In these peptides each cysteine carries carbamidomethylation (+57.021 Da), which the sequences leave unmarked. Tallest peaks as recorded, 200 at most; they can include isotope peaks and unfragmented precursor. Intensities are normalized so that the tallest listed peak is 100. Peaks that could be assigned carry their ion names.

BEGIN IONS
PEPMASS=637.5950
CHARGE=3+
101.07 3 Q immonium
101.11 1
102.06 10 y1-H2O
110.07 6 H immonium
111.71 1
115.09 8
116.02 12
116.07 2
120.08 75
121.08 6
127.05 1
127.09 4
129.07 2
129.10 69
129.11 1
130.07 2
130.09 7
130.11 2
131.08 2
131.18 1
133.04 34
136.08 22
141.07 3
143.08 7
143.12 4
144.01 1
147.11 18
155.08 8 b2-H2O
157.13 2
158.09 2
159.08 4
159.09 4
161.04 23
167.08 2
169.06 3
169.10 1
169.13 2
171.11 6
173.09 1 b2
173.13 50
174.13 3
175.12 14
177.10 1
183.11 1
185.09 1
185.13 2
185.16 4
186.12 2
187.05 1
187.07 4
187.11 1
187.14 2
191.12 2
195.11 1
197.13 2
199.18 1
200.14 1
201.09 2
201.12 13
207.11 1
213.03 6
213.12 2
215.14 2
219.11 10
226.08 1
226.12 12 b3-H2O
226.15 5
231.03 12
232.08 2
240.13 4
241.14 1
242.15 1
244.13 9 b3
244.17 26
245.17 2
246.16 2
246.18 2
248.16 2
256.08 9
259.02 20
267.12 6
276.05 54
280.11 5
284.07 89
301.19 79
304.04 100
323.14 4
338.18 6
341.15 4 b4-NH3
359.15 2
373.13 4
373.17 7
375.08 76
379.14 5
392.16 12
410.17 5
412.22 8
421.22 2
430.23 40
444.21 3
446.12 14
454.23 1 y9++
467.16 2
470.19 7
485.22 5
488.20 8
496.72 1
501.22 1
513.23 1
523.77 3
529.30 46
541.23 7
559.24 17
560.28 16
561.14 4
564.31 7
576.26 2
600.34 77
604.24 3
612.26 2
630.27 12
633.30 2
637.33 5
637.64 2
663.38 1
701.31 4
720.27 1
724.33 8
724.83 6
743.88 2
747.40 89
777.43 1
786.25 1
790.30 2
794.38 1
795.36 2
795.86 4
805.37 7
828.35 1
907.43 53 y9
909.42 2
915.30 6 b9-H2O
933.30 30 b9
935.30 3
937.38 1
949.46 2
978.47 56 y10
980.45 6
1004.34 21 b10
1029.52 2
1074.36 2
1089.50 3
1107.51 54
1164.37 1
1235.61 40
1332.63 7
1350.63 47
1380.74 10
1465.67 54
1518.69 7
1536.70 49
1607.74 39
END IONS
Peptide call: TAANDDDDDAGQHVHTGAT
Posterior probability: 45%
Other contenders: n/a

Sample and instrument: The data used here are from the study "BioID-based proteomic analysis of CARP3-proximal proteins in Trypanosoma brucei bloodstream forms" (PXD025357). The sample originates from Trypanosoma brucei. Sample details: material: cells; time: bloodstream form. Cleavage enzyme: trypsin. MS used: Q Exactive. Note that fragments of known charge are reported as if singly charged.